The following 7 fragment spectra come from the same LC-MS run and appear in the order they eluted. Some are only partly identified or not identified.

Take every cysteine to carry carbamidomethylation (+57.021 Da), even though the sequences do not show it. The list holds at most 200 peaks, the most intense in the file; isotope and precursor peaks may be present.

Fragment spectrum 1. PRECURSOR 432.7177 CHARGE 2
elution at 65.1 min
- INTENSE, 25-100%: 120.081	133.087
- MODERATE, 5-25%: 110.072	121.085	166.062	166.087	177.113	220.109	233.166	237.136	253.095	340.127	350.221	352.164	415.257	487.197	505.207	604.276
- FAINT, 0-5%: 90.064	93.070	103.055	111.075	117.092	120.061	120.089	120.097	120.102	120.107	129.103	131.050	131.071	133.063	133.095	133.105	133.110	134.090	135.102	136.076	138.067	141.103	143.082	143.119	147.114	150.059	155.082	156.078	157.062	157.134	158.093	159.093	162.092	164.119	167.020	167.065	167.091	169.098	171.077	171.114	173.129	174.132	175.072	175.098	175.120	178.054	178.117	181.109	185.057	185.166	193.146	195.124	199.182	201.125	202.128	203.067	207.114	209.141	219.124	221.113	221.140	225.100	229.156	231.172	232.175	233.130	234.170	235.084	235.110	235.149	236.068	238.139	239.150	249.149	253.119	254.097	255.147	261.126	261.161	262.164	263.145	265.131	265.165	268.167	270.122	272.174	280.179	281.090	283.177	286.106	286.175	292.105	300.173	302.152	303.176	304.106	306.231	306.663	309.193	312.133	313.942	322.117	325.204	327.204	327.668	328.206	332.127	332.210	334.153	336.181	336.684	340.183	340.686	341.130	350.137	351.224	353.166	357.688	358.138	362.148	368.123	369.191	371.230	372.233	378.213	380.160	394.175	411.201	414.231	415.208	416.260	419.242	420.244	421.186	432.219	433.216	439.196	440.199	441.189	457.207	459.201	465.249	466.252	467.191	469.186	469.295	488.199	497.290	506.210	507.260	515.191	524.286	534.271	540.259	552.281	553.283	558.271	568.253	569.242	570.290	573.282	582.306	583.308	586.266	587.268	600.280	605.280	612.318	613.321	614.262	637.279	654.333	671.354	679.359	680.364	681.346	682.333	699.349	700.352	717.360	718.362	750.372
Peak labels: 110.072: immonium H | 111.075: immonium H M+1 | 120.081: immonium F | 166.087: y1 | 167.091: y1 M+1 | 175.072: int. DS-CO | 185.057: int. DS-H2O | 203.067: int. DS | 209.141: int. VH-CO | 225.100: int. HD-CO | 233.166: a2 | 234.170: a2 M+1 | 235.110: y2-H2O | 237.136: int. VH | 238.139: int. VH M+1 | 249.149: b4^2+ | 253.095: int. HD | 253.119: y2 | 254.097: int. HD M+1 | 261.161: b2 | 262.164: b2 M+1 | 306.663: b5^2+ | 322.117: int. HDS-H2O | 340.127: int. HDS | 341.130: int. HDS M+1 | 350.137: y3-H2O | 350.221: int. LVH | 351.224: int. LVH M+1 | 352.164: int. VHD | 353.166: int. VHD M+1 | 439.196: int. VHDS | 440.199: int. VHDS M+1 | 465.249: int. LVHD | 466.252: int. LVHD M+1 | 469.295: a4 | 487.197: y4-H2O | 488.199: y4-H2O M+1 | 497.290: b4 | 505.207: y4 | 506.210: y4 M+1 | 586.266: y5-H2O | 587.268: y5-H2O M+1 | 604.276: y5 | 605.280: y5 M+1 | 612.318: b5 | 613.321: b5 M+1 | 671.354: a6 | 681.346: b6-H2O | 699.349: b6 | 700.352: b6 M+1 | 717.360: y6 | 718.362: y6 M+1
Assignment: FLVHDSF
Certainty: 95%

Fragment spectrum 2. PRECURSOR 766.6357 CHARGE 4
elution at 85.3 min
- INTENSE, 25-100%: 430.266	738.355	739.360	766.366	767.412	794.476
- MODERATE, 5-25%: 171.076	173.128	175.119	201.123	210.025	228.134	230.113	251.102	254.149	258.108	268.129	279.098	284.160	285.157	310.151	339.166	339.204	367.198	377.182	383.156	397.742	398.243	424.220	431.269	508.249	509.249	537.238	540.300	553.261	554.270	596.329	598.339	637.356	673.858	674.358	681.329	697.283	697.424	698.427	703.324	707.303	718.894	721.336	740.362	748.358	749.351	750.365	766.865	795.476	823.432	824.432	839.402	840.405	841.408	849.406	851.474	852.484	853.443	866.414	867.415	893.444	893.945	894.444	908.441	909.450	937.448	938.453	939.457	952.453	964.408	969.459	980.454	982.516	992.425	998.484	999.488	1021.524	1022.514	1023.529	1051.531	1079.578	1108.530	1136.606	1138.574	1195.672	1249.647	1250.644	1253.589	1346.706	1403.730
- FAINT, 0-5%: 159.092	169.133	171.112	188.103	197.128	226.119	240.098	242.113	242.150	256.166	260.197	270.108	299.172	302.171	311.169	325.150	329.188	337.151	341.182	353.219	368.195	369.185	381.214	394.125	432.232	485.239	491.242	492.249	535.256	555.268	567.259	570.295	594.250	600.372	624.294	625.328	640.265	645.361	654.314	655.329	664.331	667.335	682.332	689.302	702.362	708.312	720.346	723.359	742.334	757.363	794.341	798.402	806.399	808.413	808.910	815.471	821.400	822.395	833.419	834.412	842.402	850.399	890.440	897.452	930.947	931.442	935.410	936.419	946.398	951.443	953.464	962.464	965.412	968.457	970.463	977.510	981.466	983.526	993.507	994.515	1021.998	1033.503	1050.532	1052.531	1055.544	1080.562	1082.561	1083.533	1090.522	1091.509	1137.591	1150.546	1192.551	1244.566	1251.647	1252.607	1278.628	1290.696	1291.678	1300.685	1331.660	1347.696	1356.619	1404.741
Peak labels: 171.112: b2 | 240.098: int. P(ox)GS-H2O | 254.149: int. GPV | 256.166: a3 | 258.108: int. P(ox)GS | 260.197: y2 | 268.129: int. P(ox)GP | 270.108: int. GPD | 284.160: b3 | 299.172: int. QGL | 311.169: int. GPVG | 325.150: int. GPP(ox)G | 341.182: b4 | 367.198: int. P(ox)GPV | 381.214: int. IP(ox)GP | 383.156: int. P(ox)GPD | 397.742: y8^2+ | 398.243: y8^2+ M+1 | 424.220: int. P(ox)GPVG | 430.266: y4 | 431.269: y4 M+1 | 540.300: y11^2+ | 553.261: int. P(ox)GPVGE | 600.372: y6 | 625.328: y13^2+ | 673.858: y14^2+ | 674.358: y14^2+ M+1 | 697.424: y7 | 698.427: y7 M+1 | 702.362: y15^2+ | 723.359: b8 | 794.476: y8 | 795.476: y8 M+1 | 808.413: y17^2+ | 808.910: y17^2+ M+1 | 833.419: b9-H2O | 834.412: b9-NH3 | 890.440: b10-H2O | 893.444: y19^2+ | 893.945: y19^2+ M+1 | 894.444: y19^2+ M+2 | 908.441: b10 | 909.450: b10 M+1 | 1021.524: b11 | 1021.998: y22^2+ | 1079.578: y11 | 1136.606: y12 | 1249.647: y13 | 1250.644: y13 M+1 | 1251.647: y13 M+2 | 1278.628: b14 | 1346.706: y14 | 1403.730: y15 | 1404.741: y15 M+1
Assignment: GIP(ox)GPVGEQGLP(ox)GSP(ox)GPDGPP(ox)GPMGPPGLP(ox)GLK
Certainty: 35%
Lower-ranked matches: anything else (confidence 65%)

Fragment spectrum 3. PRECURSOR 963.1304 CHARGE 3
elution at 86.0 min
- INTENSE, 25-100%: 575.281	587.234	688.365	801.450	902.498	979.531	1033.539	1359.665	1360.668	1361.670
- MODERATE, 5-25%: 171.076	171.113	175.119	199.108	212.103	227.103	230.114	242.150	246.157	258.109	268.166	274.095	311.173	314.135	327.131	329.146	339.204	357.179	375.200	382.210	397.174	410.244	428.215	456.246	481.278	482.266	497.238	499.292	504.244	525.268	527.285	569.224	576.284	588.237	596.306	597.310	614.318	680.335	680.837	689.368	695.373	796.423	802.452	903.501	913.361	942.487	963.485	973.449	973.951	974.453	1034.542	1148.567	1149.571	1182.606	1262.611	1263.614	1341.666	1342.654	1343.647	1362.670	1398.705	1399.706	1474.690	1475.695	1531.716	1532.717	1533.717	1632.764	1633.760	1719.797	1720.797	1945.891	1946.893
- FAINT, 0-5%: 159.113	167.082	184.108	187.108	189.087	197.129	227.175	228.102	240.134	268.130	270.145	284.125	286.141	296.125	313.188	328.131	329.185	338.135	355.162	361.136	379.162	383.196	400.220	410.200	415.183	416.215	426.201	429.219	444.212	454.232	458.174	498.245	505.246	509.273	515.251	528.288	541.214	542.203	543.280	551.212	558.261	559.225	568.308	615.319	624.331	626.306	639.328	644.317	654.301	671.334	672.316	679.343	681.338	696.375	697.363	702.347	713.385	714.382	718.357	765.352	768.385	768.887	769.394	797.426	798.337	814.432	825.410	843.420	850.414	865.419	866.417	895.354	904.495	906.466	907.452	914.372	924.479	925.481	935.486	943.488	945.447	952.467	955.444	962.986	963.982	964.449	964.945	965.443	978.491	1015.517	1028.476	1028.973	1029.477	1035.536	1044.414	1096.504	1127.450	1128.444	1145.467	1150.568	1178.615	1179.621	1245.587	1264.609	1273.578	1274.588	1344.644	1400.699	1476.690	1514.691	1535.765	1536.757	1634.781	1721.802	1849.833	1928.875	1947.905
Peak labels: 159.113: int. VS-CO | 171.076: int. ST-H2O | 171.113: b2 | 175.119: y1 | 184.108: int. PN-CO | 187.108: int. VS | 189.087: int. ST | 199.108: int. PE-CO | 212.103: int. PN | 227.103: int. PE | 227.175: int. LL | 230.114: int. TQ | 242.150: b3 | 246.157: y2 | 258.109: int. AAN(deam) | 286.141: int. AN(deam)V | 296.125: int. PES-H2O | 311.173: int. VTQ-H2O | 313.188: b4 | 314.135: int. PES | 327.131: int. DPN | 328.131: int. DPN M+1 | 329.146: int. AAAN(deam) | 329.185: int. VTQ | 355.162: int. QPE | 357.179: int. AAN(deam)V | 361.136: int. STGD | 375.200: y3 | 400.220: a5 | 415.183: int. PEST | 416.215: int. SVTQ | 428.215: b5 | 429.219: b5 M+1 | 458.174: int. PNN(deam)M | 499.292: a6 | 504.244: y4 | 505.246: y4 M+1 | 509.273: b6-H2O | 527.285: b6 | 528.288: b6 M+1 | 575.281: y5 | 576.284: y5 M+1 | 587.234: int. PESTGD | 588.237: int. PESTGD M+1 | 596.306: b7-H2O | 597.310: b7-H2O M+1 | 614.318: b7 | 615.319: b7 M+1 | 671.334: y6-NH3 | 680.335: y12^2+ | 680.837: y12^2+ M+1 | 681.338: y12^2+ M+2 | 688.365: y6 | 689.368: y6 M+1 | 695.373: b8-H2O | 696.375: b8-H2O M+1 | 713.385: b8 | 714.382: b8 M+1 | 796.423: b9-H2O | 797.426: b9-H2O M+1 | 801.450: y7 | 802.452: y7 M+1 | 814.432: b9 | 902.498: y8 | 903.501: y8 M+1 | 924.479: b10-H2O | 925.481: b10-H2O M+1 | 942.487: b10 | 943.488: b10 M+1 | 973.449: y18^2+ | 973.951: y18^2+ M+1 | 974.453: y18^2+ M+2 | 1028.476: y19-H2O^2+ | 1028.973: y19-H2O^2+ M+1 | 1029.477: y19-H2O^2+ M+2 | 1033.539: y9 | 1034.542: y9 M+1 | 1148.567: y10 | 1149.571: y10 M+1 | 1150.568: y10 M+2 | 1245.587: y11-NH3 | 1262.611: y11 | 1263.614: y11 M+1 | 1264.609: y11 M+2 | 1359.665: y12 | 1360.668: y12 M+1 | 1361.670: y12 M+2 | 1362.670: y12 M+3 | 1474.690: y13 | 1475.695: y13 M+1 | 1476.690: y13 M+2 | 1514.691: y14-NH3 | 1531.716: y14 | 1532.717: y14 M+1 | 1533.717: y14 M+2 | 1632.764: y15 | 1633.760: y15 M+1 | 1719.797: y16 | 1720.797: y16 M+1 | 1721.802: y16 M+2 | 1928.875: y18-NH3 | 1945.891: y18 | 1946.893: y18 M+1 | 1947.905: y18 M+2
Assignment: VAAAN(deam)VSVTQPESTGDPNN(deam)MTLLAEEAR
Certainty: 98%

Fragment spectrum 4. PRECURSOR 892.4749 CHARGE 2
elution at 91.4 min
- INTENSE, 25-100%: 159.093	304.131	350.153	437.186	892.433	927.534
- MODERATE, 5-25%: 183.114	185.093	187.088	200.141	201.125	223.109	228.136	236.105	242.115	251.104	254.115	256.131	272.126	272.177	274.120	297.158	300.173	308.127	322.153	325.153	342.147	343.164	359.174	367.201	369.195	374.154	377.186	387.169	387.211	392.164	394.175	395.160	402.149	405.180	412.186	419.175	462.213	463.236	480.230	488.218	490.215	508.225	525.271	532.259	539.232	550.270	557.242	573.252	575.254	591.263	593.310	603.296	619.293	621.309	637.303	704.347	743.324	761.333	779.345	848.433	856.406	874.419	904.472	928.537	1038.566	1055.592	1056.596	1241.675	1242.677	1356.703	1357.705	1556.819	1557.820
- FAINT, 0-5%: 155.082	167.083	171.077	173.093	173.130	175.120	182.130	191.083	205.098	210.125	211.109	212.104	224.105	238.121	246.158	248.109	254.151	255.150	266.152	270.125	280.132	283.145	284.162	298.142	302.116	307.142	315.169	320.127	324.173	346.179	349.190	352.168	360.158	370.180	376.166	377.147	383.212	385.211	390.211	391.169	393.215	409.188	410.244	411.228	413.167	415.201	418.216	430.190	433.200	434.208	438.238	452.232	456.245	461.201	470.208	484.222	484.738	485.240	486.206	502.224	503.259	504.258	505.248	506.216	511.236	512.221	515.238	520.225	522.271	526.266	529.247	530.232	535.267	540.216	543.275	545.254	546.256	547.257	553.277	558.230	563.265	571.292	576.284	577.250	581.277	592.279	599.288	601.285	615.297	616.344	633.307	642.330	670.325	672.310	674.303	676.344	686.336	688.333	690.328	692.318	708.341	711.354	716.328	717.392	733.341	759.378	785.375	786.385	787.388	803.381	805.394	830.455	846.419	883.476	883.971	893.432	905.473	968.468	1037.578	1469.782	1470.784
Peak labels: 159.093: immonium W | 175.120: y1 | 200.141: a2 | 210.125: b2-H2O | 211.109: b2-NH3 | 228.136: b2 | 246.158: y2 | 297.158: b3-H2O | 298.142: b3-NH3 | 315.169: b3 | 410.244: b4-H2O | 411.228: b4-NH3 | 415.201: int. LN(deam)W | 503.259: y4 | 525.271: b5-H2O | 543.275: b5 | 616.344: y5 | 711.354: b6-H2O | 717.392: y6 | 883.476: prec-H2O^2+ | 883.971: prec-H2O^2+ M+1 | 927.534: y8 | 928.537: y8 M+1 | 1037.578: y9-H2O | 1038.566: y9-NH3 | 1055.592: y9 | 1056.596: y9 M+1 | 1241.675: y10 | 1242.677: y10 M+1 | 1356.703: y11 | 1357.705: y11 M+1 | 1469.782: y12 | 1470.784: y12 M+1 | 1556.819: y13 | 1557.820: y13 M+1
Assignment: QVSLN(deam)WQPLTLQEAR
Certainty: 98%

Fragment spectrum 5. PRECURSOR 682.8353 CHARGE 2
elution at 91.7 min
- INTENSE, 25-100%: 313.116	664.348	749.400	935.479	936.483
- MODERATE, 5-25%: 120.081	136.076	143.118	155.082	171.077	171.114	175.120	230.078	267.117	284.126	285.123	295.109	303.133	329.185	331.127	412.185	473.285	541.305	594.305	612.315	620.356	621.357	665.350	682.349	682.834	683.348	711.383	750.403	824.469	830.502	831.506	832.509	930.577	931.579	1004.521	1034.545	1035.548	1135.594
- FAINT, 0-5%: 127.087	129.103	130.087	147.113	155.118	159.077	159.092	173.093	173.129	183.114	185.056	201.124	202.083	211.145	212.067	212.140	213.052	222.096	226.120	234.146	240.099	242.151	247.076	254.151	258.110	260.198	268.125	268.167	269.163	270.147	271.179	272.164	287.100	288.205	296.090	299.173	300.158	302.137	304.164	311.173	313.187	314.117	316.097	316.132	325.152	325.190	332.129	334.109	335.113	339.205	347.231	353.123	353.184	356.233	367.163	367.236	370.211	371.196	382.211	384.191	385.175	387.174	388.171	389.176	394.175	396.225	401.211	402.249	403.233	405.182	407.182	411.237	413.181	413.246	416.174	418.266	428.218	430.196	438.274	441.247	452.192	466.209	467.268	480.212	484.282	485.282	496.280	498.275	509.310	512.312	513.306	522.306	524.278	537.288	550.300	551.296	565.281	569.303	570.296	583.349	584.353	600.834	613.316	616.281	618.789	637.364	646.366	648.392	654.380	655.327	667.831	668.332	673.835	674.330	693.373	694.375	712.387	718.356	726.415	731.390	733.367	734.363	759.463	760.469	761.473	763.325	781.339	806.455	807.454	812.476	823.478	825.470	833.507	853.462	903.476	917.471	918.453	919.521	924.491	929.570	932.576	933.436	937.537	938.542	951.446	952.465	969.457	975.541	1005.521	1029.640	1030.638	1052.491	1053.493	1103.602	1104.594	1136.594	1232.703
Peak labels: 120.081: immonium F | 159.092: immonium W | 173.129: int. TV-CO | 175.120: y1 | 183.114: int. TV-H2O | 201.124: int. TV | 202.083: a2 | 212.067: b2-H2O | 213.052: b2-NH3 | 230.078: b2 | 271.179: y2-NH3 | 288.205: y2 | 299.173: int. ANI | 303.133: a3 | 313.116: b3-H2O | 314.117: b3-H2O M+1 | 316.132: int. WE | 331.127: b3 | 332.129: b3 M+1 | 402.249: y3 | 412.185: b4-H2O | 430.196: b4 | 473.285: y4 | 616.281: b5 | 620.356: y5 | 621.357: y5 M+1 | 673.835: prec-H2O^2+ | 682.834: prec^2+ | 731.390: y6-H2O | 749.400: y6 | 750.403: y6 M+1 | 917.471: y7-H2O | 918.453: y7-NH3 | 935.479: y7 | 936.483: y7 M+1 | 1034.545: y8 | 1035.548: y8 M+1 | 1135.594: y9 | 1136.594: y9 M+1
Assignment: N(deam)NTVWEFANIR
Certainty: 65%
Lower-ranked matches: NN(deam)TVWEFANIR (confidence 30%)
The doubt is over which residue is modified.

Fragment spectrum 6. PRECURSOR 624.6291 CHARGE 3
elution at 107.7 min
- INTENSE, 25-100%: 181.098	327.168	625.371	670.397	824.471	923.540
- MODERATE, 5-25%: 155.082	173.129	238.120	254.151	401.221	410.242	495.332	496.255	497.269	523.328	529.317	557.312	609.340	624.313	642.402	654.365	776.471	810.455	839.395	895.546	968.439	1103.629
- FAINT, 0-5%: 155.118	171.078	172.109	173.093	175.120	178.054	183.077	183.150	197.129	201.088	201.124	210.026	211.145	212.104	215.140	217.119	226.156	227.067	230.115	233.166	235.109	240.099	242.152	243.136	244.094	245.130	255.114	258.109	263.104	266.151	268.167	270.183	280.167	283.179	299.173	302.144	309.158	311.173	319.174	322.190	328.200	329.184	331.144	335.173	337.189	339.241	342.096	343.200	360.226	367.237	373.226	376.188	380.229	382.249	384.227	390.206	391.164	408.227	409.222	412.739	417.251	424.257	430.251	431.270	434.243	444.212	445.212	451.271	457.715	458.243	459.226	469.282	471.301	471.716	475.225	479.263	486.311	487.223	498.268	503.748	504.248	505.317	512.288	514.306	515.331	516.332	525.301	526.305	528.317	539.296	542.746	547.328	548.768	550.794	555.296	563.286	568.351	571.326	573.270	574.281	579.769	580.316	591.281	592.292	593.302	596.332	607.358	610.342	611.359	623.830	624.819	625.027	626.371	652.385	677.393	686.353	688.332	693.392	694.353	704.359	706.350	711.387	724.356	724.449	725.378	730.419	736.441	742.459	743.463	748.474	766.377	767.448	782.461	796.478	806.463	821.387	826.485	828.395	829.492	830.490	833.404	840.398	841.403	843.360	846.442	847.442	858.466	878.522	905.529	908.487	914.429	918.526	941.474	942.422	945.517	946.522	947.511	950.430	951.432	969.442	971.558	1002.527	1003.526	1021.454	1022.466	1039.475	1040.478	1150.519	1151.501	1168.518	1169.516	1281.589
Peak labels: 173.129: a2 | 175.120: y1 | 201.124: b2 | 311.173: b3-H2O | 322.190: y2 | 329.184: b3 | 409.222: y3 | 444.212: b4 | 445.212: b4 M+1 | 496.255: y4 | 563.286: a5 | 573.270: b5-H2O | 591.281: b5 | 609.340: y5 | 610.342: y5 M+1 | 686.353: b6-H2O | 706.350: y6-H2O | 821.387: y7-H2O | 833.404: b7 | 839.395: y7 | 840.398: y7 M+1 | 841.403: y7 M+2 | 950.430: y8-H2O | 951.432: y8-H2O M+1 | 968.439: y8 | 969.442: y8 M+1 | 1039.475: y9 | 1040.478: y9 M+1 | 1150.519: y10-H2O | 1151.501: y10-NH3 | 1168.518: y10 | 1169.516: y10 M+1
Assignment: SIQDFIEAEDDLSSFR
Certainty: 90%

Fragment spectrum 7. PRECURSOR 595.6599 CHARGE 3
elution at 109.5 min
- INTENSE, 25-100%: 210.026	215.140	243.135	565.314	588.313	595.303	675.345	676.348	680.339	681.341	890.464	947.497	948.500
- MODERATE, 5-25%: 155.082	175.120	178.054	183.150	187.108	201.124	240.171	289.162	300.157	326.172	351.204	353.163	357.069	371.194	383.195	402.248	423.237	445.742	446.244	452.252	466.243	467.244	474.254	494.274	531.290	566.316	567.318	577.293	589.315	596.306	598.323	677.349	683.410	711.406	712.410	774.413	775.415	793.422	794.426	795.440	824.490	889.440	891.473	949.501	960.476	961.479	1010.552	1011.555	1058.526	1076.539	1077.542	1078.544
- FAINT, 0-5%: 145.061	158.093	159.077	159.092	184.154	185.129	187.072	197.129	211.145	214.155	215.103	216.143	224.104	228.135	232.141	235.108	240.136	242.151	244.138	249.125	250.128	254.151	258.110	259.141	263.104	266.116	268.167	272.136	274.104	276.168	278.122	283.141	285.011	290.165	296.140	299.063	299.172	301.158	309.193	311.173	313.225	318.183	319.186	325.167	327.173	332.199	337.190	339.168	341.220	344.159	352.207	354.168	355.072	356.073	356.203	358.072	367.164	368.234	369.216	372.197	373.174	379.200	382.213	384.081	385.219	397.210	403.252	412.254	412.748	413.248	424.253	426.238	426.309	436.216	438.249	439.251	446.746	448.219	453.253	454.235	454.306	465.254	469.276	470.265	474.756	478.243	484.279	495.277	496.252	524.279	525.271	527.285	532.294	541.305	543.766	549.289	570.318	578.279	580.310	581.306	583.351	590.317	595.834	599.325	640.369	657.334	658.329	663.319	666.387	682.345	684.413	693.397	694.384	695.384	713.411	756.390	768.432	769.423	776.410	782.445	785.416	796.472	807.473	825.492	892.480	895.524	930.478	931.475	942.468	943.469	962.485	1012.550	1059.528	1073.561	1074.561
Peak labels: 158.093: y1-NH3 | 175.120: y1 | 215.140: a2 | 216.143: a2 M+1 | 228.135: int. LGG | 232.141: y2 | 243.135: b2 | 244.138: b2 M+1 | 272.136: y3-NH3 | 274.104: int. SGE | 289.162: y3 | 290.165: y3 M+1 | 299.172: int. QLG | 300.157: int. LAN(deam) | 301.158: int. LAN(deam) M+1 | 341.220: int. LGGL | 371.194: b3 | 372.197: b3 M+1 | 373.174: int. AN(deam)VS | 379.200: y8-NH3^2+ | 385.219: y4-NH3 | 402.248: y4 | 403.252: y4 M+1 | 436.216: y9-H2O^2+ | 484.279: b4 | 531.290: y5 | 532.294: y5 M+1 | 541.305: b5 | 580.310: b6-H2O | 588.313: y6 | 589.315: y6 M+1 | 590.317: y6 M+2 | 598.323: b6 | 599.325: b6 M+1 | 657.334: y7-H2O | 675.345: y7 | 676.348: y7 M+1 | 677.349: y7 M+2 | 683.410: a7 | 684.413: a7 M+1 | 693.397: b7-H2O | 694.384: b7-NH3 | 695.384: b7-NH3 M+1 | 711.406: b7 | 712.410: b7 M+1 | 713.411: b7 M+2 | 774.413: y8 | 775.415: y8 M+1 | 824.490: b8 | 825.492: b8 M+1 | 889.440: y9 | 892.480: prec^2+ | 895.524: b9 | 942.468: y10-H2O | 943.469: y10-H2O M+1 | 960.476: y10 | 961.479: y10 M+1 | 962.485: y10 M+2 | 1010.552: b10 | 1011.555: b10 M+1 | 1012.550: b10 M+2 | 1073.561: y11 | 1074.561: y11 M+1
Assignment: LEQLGGLLAN(deam)VSGELGGR isolated at M+1
Certainty: 90%

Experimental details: The sample was taken from Homo sapiens. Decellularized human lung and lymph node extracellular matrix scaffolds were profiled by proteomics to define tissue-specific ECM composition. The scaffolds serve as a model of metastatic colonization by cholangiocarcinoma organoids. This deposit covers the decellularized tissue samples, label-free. The sample: material: decellularized lung tissue. Cleavage enzyme: trypsin. Peptides were fragmented with HCD and the spectra were recorded on Orbitrap Fusion Lumos.